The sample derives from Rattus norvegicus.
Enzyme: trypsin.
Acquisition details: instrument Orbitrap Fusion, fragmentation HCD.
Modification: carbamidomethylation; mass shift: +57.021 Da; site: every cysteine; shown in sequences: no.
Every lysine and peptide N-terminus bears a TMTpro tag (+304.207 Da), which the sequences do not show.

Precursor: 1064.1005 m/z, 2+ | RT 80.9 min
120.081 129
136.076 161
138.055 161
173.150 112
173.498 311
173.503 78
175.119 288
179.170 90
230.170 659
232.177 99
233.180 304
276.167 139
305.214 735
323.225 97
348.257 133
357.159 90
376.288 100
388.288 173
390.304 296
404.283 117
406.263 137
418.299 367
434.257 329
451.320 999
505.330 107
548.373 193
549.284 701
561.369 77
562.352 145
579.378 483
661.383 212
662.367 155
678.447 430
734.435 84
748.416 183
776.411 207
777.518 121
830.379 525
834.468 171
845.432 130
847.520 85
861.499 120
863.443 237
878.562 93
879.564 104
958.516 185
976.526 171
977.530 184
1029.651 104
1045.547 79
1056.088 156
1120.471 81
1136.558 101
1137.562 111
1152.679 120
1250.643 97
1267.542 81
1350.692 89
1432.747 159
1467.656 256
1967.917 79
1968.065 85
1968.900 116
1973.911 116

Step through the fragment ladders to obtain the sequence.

The precursor appears at m/z 1064.1005 with charge 2+; its neutral mass is 2126.186 Da.

Reading the y ions from the C-terminus, with water plus a proton (19.018) as the start:
y1 451.320: +432.302 = K(+304.21)
y2 579.378: +128.058 = Q
y3 678.447: +99.069 = V
y4 777.518: +99.071 = V
y5 878.562: +101.044 = T
Gap from the last y ion to MH+: 1248.63 = an open gap

b ladder, read from the N-terminal end, beginning with a proton (1.007):
b1 434.257: +433.250 = E with the terminal +304.21
b2 549.284: +115.027 = D
b3 662.367: +113.083 = L/I
b4 776.411: +114.044 = N
b5 863.443: +87.032 = S
b6 976.526: +113.083 = L/I
b7 1136.558: +160.032 = C(+57.02)
b9 1350.692: +214.134 = a mass that would fit L/I + T

Given the precursor mass, the b ion at 1136.558 and the y ion at 878.562 break bonds that are 113.08 apart: L/I

The matching sequence is EDINSLCLTVVQK, which has a calculated mass of 2126.190 Da. The mass differences alone cannot distinguish L from I.

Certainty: 99%
Ions assigned: intact tag 305.21, a1 406.26, b1 434.26, y1 451.32, b2 549.28, y2-H2O 561.37, y2-NH3 562.35, y2 579.38, b3 662.37, y3 678.45, a4 748.42, b4 776.41, y4 777.52, b5-H2O 845.43, b5 863.44, y5 878.56, y5 13C 879.56, b6-H2O 958.52, b6 976.53, b6 13C 977.53, b7 1136.56, b7 13C 1137.56, b9 1350.69